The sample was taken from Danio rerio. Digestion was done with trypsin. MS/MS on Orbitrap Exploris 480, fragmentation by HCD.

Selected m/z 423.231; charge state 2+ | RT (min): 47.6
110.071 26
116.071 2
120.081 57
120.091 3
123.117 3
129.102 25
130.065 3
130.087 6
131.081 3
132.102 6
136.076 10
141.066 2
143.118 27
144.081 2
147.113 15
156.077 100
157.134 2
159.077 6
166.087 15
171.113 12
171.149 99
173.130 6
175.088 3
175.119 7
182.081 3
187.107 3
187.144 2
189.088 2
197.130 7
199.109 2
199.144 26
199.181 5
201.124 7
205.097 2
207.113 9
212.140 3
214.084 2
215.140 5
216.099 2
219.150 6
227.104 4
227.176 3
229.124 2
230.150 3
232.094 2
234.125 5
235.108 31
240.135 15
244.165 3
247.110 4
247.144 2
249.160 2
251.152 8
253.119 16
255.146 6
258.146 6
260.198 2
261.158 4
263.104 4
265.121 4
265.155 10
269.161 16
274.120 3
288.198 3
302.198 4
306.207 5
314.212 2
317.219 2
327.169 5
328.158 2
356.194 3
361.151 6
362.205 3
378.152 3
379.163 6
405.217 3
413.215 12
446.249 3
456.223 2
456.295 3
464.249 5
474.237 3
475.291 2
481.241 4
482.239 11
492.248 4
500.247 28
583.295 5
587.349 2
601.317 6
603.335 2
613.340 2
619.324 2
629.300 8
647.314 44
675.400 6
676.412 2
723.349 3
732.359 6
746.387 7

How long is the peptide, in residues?
It contains 8 residues.

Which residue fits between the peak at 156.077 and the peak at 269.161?
For a gap of 113.084, the match is leucine or isoleucine (L/I), with residue mass 113.084.

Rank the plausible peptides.
1. VVFSGSLH (confidence 99%)

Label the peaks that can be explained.
y1 156.077, a2 171.149, immonium F 120.081, y6 647.314, internal FS 235.108, y5 500.247, b2 199.144, immonium H 110.071, y2 269.161, internal GSL-H2O 240.135, y4 413.215, y5-H2O 482.239, y4^2+ 207.113, y2-H2O 251.152, y6-H2O 629.300, internal SL 201.124, y7 746.387, internal GSL 258.146, internal FSGS 379.163, internal SL-CO 173.130, internal VF-CO 219.150, y3 356.194, internal VF 247.144, internal SGS-H2O 214.084, internal SGS 232.094